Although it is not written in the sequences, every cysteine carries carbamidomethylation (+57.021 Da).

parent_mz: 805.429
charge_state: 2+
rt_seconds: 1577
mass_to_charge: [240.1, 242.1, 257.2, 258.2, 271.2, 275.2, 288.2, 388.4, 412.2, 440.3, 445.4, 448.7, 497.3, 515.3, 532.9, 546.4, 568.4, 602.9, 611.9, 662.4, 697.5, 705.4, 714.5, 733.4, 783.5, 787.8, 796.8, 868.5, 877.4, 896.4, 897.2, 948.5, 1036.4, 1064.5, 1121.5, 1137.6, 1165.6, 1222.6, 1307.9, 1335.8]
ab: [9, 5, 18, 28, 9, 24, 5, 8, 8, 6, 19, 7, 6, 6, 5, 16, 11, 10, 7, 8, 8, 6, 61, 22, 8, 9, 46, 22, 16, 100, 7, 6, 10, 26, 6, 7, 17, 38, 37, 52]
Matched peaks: y_2 +QK at 275.2; y_3 +L at 388.4; y_4 +G at 445.4; y_5 +T at 546.4; y_7 +PA at 714.5; y_8 +Y at 877.4; y_9 +A at 948.5; b_2 +MR at 288.2; b_4 +LN at 515.3; b_5 +F at 662.4; b_6 +A at 733.4; b_7 +Y at 896.4; b_7^2 at 448.7; b_9 +PA at 1064.5; b_9^2 at 532.9; b_10 +T at 1165.6; b_11 +G at 1222.6; b_11^2 at 611.9; b_12 +L at 1335.8; y_2-H2O at 257.2; y_2-NH3 at 258.2; y_7-NH3 at 697.5; b_2-NH3 at 271.2; b_4-H2O at 497.3; a_6 at 705.4; a_7 at 868.5; a_10 at 1137.6; precursor-H2O^2 at 796.8; b_7 13C at 897.2
Candidates, best first:
1. MRLNFAYPATGLQK 99%
Modified residues: none; Formula: C73H116N20O19S; Theoretical neutral mass: 1608.8446 Da; Explained intensity: 83%; Bond coverage: 9 of 13; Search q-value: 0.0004; Protein match: Small ribosomal subunit protein eS6 (rps-6, Q9NEN6); Residues: 1-14; Species: Caenorhabditis elegans; Order not shown by the fragments: M1-R2, L3-N4, P8-A9, Q13-K14

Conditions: Sample from Caenorhabditis elegans. Young adult worms homogenized in NP-40 lysis buffer, Benzonase-treated; insoluble pellet washed, amyloids recovered in water washes and salted out with 200 mM NaCl; trypsin and chymotrypsin digestion; Orbitrap Fusion Lumos LC-MS/MS. Sample conditions: strain: N2; genotype: wild type; material: whole worms; time: young adult; extract: amyloid enrichment (water-recovered, NaCl-precipitated insoluble fraction). Cleaved with trypsin. Instrument: Orbitrap Fusion Lumos, HCD. Fragments were measured at unit resolution, so match them within 0.5 m/z.